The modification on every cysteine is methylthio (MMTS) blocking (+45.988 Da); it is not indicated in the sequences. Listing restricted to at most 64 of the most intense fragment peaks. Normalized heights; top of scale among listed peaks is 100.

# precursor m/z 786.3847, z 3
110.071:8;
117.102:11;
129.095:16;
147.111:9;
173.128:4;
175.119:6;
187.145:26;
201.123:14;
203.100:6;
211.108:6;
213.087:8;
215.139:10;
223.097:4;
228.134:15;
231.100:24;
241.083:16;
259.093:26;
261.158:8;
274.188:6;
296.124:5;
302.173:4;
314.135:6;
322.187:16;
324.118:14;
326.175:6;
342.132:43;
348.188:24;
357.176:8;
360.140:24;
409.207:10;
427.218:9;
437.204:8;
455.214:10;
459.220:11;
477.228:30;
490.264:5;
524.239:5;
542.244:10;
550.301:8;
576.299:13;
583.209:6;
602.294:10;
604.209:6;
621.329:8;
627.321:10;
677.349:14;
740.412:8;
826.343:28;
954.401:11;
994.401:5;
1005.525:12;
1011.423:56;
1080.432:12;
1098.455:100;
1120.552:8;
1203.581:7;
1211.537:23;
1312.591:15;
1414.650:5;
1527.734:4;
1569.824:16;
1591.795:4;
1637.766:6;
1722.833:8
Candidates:
- VQELTMQLFM(+15.99)DHQLHSEVR [0.90]
Calculated monoisotopic mass: 2356.1304 Da
Mass error: +0.8 ppm
Backbone bonds with an ion: 11 of 18
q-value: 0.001
Precursor neutral mass: 2356.132 Da
Peak labels: 110.071 is Imm-H, 175.119 is y1, 211.108 is b2-NH3, 228.134 is b2, 274.188 is y2, 357.176 is b3, 490.264 is y4, 627.321 is y5, 740.412 is y6, 1005.525 is y8, 1120.552 is y9, 1203.581 is y10-CH4SO, 1414.650 is y11, 1527.734 is y12, 1591.795 is y13-CH4SO, 1637.766 is y13-H2O, 1722.833 is y14-CH4SO

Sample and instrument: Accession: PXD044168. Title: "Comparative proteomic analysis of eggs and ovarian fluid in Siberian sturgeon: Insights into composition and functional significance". Sample from Acipenser baerii. Protease: trypsin. These spectra were measured on Orbitrap Exploris 480.